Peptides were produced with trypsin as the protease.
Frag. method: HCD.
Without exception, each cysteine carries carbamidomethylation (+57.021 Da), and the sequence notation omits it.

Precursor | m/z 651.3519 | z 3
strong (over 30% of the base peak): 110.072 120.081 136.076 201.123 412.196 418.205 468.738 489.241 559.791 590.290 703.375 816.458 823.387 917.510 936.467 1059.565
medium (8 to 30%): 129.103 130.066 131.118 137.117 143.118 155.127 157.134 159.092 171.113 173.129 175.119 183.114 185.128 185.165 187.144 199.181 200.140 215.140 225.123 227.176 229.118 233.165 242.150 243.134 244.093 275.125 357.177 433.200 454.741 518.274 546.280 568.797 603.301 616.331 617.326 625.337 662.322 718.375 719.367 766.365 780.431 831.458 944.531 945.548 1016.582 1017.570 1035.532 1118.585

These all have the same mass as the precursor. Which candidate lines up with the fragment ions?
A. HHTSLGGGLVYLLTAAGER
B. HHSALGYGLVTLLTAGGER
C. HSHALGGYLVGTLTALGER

Answer: B
Matches among the b and y ions: 2 for A, 21 for B and 12 for C.

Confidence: 99%
Peak assignments: y1 175.12; y4 418.21; y5 489.24; y6 590.29; y7 703.38; y8 816.46; y9 917.51; y10 1016.58; b2 275.13; b4 433.20; b5 546.28; b6 603.30; b7 766.37; b8 823.39; b8^2+ 412.20; b9 936.47; b9^2+ 468.74; b10 1035.53; b10^2+ 518.27; b11^2+ 568.80; b12^2+ 625.34; b11-18 1118.59; b11-18^2+ 559.79; b12-18^2+ 616.33; internal LG-28 143.12; internal AL-28 157.13; internal LG 171.11; internal VT-28 173.13; internal VT-18 183.11; internal AL 185.13; internal TL-28 187.14; internal LL-28 199.18; internal VT 201.12; internal TL 215.14; internal LL 227.18; internal ALG 242.15; internal GGE 244.09; immonium H 110.07; immonium Y 136.08